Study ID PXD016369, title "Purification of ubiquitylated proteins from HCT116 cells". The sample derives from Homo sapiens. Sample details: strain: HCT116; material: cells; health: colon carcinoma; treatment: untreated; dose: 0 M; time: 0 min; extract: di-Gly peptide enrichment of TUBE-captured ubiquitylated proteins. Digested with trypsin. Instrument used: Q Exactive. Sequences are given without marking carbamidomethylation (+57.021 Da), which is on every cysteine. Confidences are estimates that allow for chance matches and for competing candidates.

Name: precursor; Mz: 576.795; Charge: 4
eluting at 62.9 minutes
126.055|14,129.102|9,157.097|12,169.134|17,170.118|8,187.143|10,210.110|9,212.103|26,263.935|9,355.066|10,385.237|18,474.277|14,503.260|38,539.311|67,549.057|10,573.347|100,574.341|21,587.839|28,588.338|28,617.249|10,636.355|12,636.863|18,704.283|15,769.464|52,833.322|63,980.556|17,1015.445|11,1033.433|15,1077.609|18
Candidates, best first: {"TDSREDEISPPPPNPVVK(gg)GR": "very likely"}
PTMs: a diglycine remnant of ubiquitin on K18; Formula: C97H158N30O35; Monoisotopic mass: 2303.1506 Da; Intensity explained: 80%; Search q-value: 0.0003; Protein: cAMP-dependent protein kinase type I-alpha regulatory subunit (PRKAR1A, P10644); Protein positions: 75-94; Precursor neutral mass: 2303.151 Da
Annotated peaks: 212.103 (int. PN), 385.237 (y6^2), 474.277 (y3), 503.260 (int. PPPPN), 539.311 (y9^2), 573.347 (y4), 587.839 (y10^2), 588.338 (y10^2 iso1), 636.355 (y11^2), 636.863 (y11^2 iso1), 704.283 (b6), 769.464 (y6), 833.322 (b7), 980.556 (y8), 1015.445 (b9-18), 1033.433 (b9), 1077.609 (y9)